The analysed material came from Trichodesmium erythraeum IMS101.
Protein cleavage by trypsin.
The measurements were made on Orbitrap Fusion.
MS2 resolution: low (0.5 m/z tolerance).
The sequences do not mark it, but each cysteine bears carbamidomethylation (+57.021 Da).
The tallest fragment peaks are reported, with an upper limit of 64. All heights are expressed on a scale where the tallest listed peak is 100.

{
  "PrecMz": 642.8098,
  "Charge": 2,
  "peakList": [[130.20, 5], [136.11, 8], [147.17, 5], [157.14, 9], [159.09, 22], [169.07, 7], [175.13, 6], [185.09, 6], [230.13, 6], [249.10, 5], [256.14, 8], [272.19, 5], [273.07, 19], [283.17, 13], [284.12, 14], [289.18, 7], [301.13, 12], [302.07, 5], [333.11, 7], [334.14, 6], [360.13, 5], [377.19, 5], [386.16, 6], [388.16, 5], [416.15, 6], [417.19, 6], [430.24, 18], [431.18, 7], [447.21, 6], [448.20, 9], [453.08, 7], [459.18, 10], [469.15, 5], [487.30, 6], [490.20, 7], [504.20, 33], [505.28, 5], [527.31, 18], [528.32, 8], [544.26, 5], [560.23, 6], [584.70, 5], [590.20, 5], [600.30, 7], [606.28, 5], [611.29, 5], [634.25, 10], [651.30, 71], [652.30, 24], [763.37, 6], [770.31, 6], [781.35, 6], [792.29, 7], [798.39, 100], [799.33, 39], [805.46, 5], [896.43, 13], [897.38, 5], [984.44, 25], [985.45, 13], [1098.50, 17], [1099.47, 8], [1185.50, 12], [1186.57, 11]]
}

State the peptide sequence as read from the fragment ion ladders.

In neutral form, the 2+ precursor at m/z 642.8098 has a mass of 1283.605 Da.

y ions in order from the C-terminus, measured from water plus a proton (19.018):
y1 175.13: +156.11 = R
y(n) 289.18: +114.05 = maybe N, or G + G
y(n) 417.19: +128.01 = K/Q
y(n) 504.20: +87.01 = S
y(n) 651.30: +147.10 = F
y(n) 798.39: +147.09 = F
y(n) 984.44: +186.05 = W
y(n) 1098.50: +114.06 = N
y(n) 1185.50: +87.00 = S
MH+ exceeds the last y ion by 99.11, corresponding to V

Sequence with mass gaps: VSNWFFS(K/Q)[gap 114.05]R.

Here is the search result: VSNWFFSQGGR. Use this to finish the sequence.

114.05: GG, 114.043 by calculation
The whole peptide comes to 1283.605 Da, against 1283.605 measured.

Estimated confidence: 99%
Ions assigned: y1-H2O at 157.14, b2-H2O at 169.07, y1 at 175.13, y3-NH3 at 272.19, a3 at 273.07, b3-H2O at 283.17, b3-NH3 at 284.12, y3 at 289.18, b3 at 301.13, y4 at 417.19, a4 at 459.18, b4-H2O at 469.15, y5 at 504.20, y5 13C at 505.28, a5 at 606.28, y6 at 651.30, y6 13C at 652.30, b6-H2O at 763.37, y7 at 798.39, y7 13C at 799.33, y8 at 984.44, y8 13C at 985.45, y9 at 1098.50, y9 13C at 1099.47, y10 at 1185.50, y10 13C at 1186.57